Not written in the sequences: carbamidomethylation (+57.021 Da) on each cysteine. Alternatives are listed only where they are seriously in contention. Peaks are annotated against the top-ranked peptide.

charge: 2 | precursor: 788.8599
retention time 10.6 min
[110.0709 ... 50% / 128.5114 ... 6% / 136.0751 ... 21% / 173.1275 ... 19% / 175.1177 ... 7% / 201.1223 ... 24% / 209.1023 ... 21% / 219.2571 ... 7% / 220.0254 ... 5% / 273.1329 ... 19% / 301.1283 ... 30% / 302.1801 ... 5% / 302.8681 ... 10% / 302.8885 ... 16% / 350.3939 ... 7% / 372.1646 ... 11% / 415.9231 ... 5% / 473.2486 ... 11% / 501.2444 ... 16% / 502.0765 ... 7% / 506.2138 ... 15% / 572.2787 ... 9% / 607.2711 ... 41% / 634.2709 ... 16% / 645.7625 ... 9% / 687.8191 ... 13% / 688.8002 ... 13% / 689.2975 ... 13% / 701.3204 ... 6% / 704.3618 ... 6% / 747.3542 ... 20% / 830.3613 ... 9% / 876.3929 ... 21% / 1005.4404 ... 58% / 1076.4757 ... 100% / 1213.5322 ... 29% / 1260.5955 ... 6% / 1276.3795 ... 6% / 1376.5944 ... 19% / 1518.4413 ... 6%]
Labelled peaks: [(175.1177, "y1"), (506.2138, "y4"), (634.2709, "y5"), (747.3542, "y6"), (876.3929, "y7"), (1005.4404, "y8"), (1076.4757, "y9"), (1213.5322, "y10"), (607.2711, "y10²⁺"), (1376.5944, "y11"), (688.8002, "y11²⁺"), (201.1223, "b2"), (501.2444, "b4"), (572.2787, "b5"), (701.3204, "b6"), (830.3613, "b7"), (173.1275, "a2"), (473.2486, "a4"), (209.1023, "int HA"), (273.1329, "int YH-CO"), (301.1283, "int YH"), (372.1646, "int YHA"), (110.0709, "imm. H"), (136.0751, "imm. Y"), (689.2975, "y11²⁺ isotope")]
Peptide call: TVYHAEEIQCNGR - 99%
PTMs: only the fixed ones
Molecular formula: C65H101N21O23S
Theoretical neutral mass: 1575.7100 Da
Precursor mass error: -3.0 ppm
Explained intensity: 84%
Protein match: Cysteine and glycine-rich protein 3 (Csrp3, P50462)
Residues: 16-28
Organism: Mus musculus
Measured neutral mass: 1575.705 Da

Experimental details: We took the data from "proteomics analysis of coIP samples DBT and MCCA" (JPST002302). The biological source of the sample is Mus musculus. Experimental condition: genotype: wild type; treatment: anti-DBT antibody pull-down. Cleavage enzyme: trypsin. MS instrument: Q Exactive | fragmentation: HCD.